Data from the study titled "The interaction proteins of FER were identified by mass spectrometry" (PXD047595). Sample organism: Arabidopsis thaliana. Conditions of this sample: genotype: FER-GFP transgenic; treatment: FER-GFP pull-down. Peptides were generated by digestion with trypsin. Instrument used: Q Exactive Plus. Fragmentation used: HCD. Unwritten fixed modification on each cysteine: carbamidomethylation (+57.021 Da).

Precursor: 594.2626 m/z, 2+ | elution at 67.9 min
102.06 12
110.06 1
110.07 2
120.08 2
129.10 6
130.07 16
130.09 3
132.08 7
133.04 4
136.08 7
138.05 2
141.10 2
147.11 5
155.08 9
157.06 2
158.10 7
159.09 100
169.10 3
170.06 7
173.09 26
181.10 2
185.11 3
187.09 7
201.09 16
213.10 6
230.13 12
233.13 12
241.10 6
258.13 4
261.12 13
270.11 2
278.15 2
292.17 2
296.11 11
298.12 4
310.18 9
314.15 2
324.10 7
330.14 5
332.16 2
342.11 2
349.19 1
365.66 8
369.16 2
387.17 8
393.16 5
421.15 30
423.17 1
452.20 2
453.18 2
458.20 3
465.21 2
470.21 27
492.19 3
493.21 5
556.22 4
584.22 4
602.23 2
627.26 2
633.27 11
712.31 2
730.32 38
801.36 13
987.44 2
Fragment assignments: imm E = 102.06, y1-H2O = 129.10, y1-NH3 = 130.09, imm C(cam) = 133.04, imm Y = 136.08, internal AP-CO = 141.10, y1 = 147.11, imm W = 159.09, internal AP = 169.10, a2 = 173.09, b2 = 201.09, internal PY-CO = 233.13, internal PY = 261.12, y2-H2O = 292.17, internal YC-CO = 296.11, y2 = 310.18, internal YC = 324.10, internal APY = 332.16, y5++ = 365.66, b3-H2O = 369.16, b3 = 387.17, internal PYC = 421.15, y3-H2O = 452.20, y3-NH3 = 453.18, b4 = 458.20, y3 = 470.21, internal APYC = 492.19, internal PYCY = 584.22, y4 = 633.27, y5 = 730.32, y6 = 801.36, y7 = 987.44
Ranking:
  AEWAPYCYK - 99%
Mods: only the fixed ones; Calculated mass: 1186.5117 Da; Error: -0.9 ppm; Intensity explained: 74%; Backbone bonds with an ion: 7 of 8; Termini: one end was not made by the enzyme